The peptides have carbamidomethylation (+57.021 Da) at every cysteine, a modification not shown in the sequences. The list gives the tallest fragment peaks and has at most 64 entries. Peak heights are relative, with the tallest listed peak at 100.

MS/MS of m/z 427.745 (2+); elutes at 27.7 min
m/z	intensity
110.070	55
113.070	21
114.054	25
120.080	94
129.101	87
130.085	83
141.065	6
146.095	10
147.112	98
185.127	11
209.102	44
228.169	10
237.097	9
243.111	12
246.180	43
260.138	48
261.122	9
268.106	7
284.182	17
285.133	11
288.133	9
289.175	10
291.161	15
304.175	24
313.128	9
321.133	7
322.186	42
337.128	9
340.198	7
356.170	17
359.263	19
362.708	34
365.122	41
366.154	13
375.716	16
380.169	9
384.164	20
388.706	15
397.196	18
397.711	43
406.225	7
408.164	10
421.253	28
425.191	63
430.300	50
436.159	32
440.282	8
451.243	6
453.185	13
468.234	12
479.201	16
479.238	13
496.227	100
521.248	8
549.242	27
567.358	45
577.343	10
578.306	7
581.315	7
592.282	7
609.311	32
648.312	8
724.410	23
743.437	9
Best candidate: [Delta:H(2)C(2)]-NFHAIVK
Confidence in the match: strong
Also possible: -
Mods: an acetaldehyde adduct on the N-terminus; Theoretical neutral mass: 853.4810 Da; Explained intensity: 68%; Precursor neutral mass: 853.475 Da; Order not shown by the fragments: none
Fragment matches:
110.07,Imm-H
113.07,a1
120.08,Imm-F
129.10,y1-H2O
130.09,y1-NH3
141.07,b1
147.11,y1
185.13,int(AI)
209.10,int(HA)
228.17,y2-H2O
246.18,y2
260.14,a2
284.18,y5 2+
285.13,int(FH)
288.13,b2
322.19,int(HAI)
356.17,int(FHA)
359.26,y3
397.20,a3
408.16,b3-NH3
421.25,int(HAIV)
425.19,b3
430.30,y4
468.23,a4
479.20,b4-NH3
496.23,b4
567.36,y5
581.32,a5
592.28,b5-NH3
609.31,b5

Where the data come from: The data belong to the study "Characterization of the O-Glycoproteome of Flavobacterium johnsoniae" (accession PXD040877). Species of origin: Flavobacterium johnsoniae UW101. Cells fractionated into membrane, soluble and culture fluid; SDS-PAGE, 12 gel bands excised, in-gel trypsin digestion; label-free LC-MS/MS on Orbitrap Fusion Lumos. Experimental condition: strain: UW101; material: soluble fraction; extract: SDS-PAGE gel bands, trypsin digest. Digested with trypsin. Mass spectrometer: Orbitrap Fusion Lumos.